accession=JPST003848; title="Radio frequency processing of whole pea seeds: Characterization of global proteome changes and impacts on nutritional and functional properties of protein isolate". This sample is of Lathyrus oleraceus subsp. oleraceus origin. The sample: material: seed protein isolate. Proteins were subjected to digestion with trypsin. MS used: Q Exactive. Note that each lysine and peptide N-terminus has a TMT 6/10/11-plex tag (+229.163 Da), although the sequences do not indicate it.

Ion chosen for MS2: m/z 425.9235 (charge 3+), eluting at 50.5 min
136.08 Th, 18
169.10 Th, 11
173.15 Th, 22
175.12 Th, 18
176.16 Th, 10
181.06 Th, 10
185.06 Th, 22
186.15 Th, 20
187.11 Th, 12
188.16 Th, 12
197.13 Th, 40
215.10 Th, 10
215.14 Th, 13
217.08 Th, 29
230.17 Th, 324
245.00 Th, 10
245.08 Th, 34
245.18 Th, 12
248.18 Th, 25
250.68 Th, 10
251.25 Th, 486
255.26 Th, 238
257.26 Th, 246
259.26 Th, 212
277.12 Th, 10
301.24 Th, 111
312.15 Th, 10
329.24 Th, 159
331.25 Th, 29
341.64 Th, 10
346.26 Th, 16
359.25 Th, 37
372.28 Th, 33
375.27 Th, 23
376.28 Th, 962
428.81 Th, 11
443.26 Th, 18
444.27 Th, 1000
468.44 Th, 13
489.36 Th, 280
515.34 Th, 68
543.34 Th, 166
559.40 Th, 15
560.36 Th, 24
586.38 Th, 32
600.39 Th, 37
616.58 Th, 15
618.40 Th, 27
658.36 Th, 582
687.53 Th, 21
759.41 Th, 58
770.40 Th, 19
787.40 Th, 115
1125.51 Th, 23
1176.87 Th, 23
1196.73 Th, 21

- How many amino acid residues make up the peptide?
  Peptide length = 7 residues.

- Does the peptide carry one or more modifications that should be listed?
  No, none to report.

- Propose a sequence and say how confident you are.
  VDVDELK, probability 99%

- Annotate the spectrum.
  {"y1+": 376.28, "y2+": 489.36, "y2++": 245.18, "y3+": 618.40, "b1+": 329.24, "b2+": 444.27, "b3+": 543.34, "b4+": 658.36, "b5+": 787.40, "y1-NH3+": 359.25, "y3-H2O+": 600.39, "a1+": 301.24, "a3+": 515.34, "a5+": 759.41, "int DV-CO": 187.11, "int DV": 215.10, "int DE-CO": 217.08, "int DE": 245.08, "whole tag": 230.17}

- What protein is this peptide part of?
  Thioredoxin h (trxh, Q9AR82, Pisum sativum), residues 67 to 73; number of other genes with the same peptide: 2.